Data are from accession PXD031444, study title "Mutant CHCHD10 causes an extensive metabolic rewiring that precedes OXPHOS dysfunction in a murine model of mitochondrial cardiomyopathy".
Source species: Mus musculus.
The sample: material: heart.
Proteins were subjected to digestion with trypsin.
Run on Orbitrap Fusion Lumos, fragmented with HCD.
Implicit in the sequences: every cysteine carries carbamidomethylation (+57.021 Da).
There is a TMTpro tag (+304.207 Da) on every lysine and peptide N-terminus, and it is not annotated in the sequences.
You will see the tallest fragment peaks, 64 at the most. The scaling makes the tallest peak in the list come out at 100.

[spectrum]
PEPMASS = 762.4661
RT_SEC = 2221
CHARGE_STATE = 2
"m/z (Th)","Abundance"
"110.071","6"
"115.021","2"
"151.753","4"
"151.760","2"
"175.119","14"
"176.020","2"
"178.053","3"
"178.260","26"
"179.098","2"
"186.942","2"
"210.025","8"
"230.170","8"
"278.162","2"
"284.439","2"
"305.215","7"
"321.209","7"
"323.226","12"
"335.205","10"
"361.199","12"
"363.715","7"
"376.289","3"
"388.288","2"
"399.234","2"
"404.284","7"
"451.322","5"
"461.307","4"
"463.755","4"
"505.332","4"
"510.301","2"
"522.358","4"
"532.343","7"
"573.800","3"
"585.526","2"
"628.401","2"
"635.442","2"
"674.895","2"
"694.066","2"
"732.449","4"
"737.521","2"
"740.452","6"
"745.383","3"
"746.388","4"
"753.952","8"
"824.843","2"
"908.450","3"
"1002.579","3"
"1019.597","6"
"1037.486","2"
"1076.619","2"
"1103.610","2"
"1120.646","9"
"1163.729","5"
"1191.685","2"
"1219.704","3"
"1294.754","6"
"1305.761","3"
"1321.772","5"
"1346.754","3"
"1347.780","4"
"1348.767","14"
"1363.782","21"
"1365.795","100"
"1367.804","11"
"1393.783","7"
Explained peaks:
175.119: y1 +R
361.199: y2 +W
1019.597: y5 +PKE
510.301: y5 2+
1120.646: y6 +T
404.284: b1 +V
505.332: b2 +T
1163.729: b5 +PKE
1002.579: y5-NH3
1103.610: y6-NH3
376.289: a1
753.952: parent-NH3 2+
305.215: cleaved tag
Best candidate: VTPKEWR
Chance of being right: 80%
Not ruled out: none found
Neutral mass: 1522.918 Da